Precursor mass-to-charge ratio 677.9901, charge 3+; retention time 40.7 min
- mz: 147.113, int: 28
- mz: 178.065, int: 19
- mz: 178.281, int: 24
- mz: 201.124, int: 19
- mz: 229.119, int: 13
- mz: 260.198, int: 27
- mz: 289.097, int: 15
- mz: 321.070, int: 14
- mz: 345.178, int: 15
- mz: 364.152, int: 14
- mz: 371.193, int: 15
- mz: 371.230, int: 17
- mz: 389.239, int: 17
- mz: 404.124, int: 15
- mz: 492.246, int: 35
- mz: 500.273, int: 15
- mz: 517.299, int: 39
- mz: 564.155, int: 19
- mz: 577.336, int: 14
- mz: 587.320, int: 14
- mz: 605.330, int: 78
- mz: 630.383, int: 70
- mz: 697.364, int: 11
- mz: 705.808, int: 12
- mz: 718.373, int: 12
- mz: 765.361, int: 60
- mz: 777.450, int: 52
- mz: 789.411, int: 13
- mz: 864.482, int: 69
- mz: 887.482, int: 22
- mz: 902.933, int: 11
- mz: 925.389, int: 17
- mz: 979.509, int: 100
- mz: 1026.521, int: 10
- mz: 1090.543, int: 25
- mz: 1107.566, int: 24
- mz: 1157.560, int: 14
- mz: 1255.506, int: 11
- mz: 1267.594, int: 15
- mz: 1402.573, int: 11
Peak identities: 147.113: y(1), 260.198: y(2), 389.239: y(3), 517.299: y(4), 630.383: y(5), 777.450: y(6), 864.482: y(7), 979.509: y(8), 1107.566: y(9), 1267.594: y(10), 345.178: b(3), 492.246: b(4), 605.330: b(5), 765.361: b(6), 925.389: b(7), 1255.506: b(10), 1402.573: b(11), 371.230: y(3)-H2O, 500.273: y(4)-NH3, 1090.543: y(9)-NH3, 705.808: y(11)-NH3++, 587.320: b(5)-H2O, 577.336: a(5), 289.097: int C[Carbamidomethyl]Q, 321.070: int C[Carbamidomethyl]C[Carbamidomethyl], 364.152: int SEF, 371.193: int LQE, 404.124: int C[Carbamidomethyl]QD, 564.155: int C[Carbamidomethyl]C[Carbamidomethyl]QD
Peptide candidates: {"KSEFLC[Carbamidomethyl]C[Carbamidomethyl]QDSFLQEIK": "99%"}
Theoretical neutral mass: 2030.9441 Da; Matched intensity: 84%; Species: Homo sapiens; Neutral mass: 2030.948 Da; Order taken from the database: K1-E3

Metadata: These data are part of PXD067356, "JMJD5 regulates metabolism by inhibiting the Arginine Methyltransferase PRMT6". The study's record names Homo sapiens and Mus musculus. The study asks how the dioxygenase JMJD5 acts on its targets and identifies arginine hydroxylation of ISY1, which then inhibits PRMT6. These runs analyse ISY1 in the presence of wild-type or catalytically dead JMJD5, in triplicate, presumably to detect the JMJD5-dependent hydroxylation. Sample conditions: genotype: JMJD5 wild type. Digestion enzyme: trypsin. Acquisition details: instrument Orbitrap Fusion Lumos, fragmentation HCD.